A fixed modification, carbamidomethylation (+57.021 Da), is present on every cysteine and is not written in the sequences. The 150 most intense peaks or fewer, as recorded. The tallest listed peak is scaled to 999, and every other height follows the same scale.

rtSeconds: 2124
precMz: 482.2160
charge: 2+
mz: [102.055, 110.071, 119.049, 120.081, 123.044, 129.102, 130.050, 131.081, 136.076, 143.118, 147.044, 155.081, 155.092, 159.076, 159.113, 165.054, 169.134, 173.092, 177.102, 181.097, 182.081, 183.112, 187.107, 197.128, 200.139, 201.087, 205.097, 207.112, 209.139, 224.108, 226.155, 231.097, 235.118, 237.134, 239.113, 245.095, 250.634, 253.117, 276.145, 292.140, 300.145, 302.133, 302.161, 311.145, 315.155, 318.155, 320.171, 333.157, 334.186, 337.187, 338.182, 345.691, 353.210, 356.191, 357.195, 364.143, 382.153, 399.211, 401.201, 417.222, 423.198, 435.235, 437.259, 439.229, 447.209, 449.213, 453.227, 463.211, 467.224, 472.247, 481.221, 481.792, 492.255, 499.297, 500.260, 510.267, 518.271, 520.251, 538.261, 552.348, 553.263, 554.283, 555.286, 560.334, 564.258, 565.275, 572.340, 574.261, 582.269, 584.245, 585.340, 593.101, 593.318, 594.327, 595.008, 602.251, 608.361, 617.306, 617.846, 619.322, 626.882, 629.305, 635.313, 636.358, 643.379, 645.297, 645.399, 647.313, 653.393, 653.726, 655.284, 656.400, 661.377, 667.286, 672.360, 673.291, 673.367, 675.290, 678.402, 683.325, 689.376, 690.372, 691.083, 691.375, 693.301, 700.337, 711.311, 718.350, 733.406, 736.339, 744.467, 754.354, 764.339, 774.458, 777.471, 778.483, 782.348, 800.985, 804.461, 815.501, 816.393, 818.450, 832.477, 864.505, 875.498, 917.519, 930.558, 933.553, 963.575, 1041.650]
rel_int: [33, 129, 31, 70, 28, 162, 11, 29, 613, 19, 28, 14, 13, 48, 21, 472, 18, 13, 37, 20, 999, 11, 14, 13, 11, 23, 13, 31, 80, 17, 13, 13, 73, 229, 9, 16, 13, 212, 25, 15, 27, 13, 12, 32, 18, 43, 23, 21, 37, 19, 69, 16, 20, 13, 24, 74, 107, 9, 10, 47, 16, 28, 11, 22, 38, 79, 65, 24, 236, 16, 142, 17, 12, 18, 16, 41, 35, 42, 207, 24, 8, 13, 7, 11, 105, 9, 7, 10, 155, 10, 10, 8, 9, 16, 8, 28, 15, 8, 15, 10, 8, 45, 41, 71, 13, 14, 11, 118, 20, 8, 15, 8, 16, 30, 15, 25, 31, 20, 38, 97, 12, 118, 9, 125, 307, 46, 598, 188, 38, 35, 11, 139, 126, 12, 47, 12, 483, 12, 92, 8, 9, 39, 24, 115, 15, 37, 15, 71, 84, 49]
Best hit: M[+15.9949]PHVTEAY - fairly confident
Monoisotopic mass: 962.4168 Da | Error: +0.7 ppm | Explained intensity: 59% | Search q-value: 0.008 | Observed mass: 962.417 Da
Identified fragments:
- immonium E, 102.055
- immonium H, 110.071
- immonium Y, 136.076
- internal-EA-CO, 173.092
- b2-CH4SO, 181.097
- y1, 182.081
- internal-EA, 201.087
- internal-HV-CO, 209.139
- internal-TE, 231.097
- internal-PH, 235.118
- internal-HV, 237.134
- b2, 245.095
- y2, 253.117
- internal-TEA, 302.133
- b3-CH4SO, 318.155
- internal-HVT-H2O, 320.171
- internal-PHV, 334.186
- internal-HVT, 338.182
- b3-H2O, 364.143
- b3, 382.153
- internal-VTEA, 401.201
- b4-CH4SO, 417.222
- internal-PHVT, 435.235
- b4-H2O, 463.211
- internal-HVTE, 467.224
- b5-CH4SO, 518.271
- b5-H2O, 564.258
- b5, 582.269
- internal-PHVTEA, 635.313
- b6-CH4SO, 647.313
- b6-H2O, 693.301
- b6, 711.311
- b7-CH4SO, 718.350
- a7, 754.354
- b7-H2O, 764.339
- b7, 782.348
- y7, 816.393

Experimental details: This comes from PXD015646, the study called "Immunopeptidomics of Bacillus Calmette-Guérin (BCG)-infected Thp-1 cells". Experimental condition: organism: Homo sapiens infected with Mycobacterium bovis BCG; strain: THP-1; material: macrophage-like cells (PMA-differentiated); treatment: infection with BCG-GFP; extract: HLA class I-bound peptides (W6/32 immunoprecipitation); fraction: pooled even HPLC fractions. Enzyme field: none; sample not digested. Spectra were acquired on Orbitrap Fusion Lumos.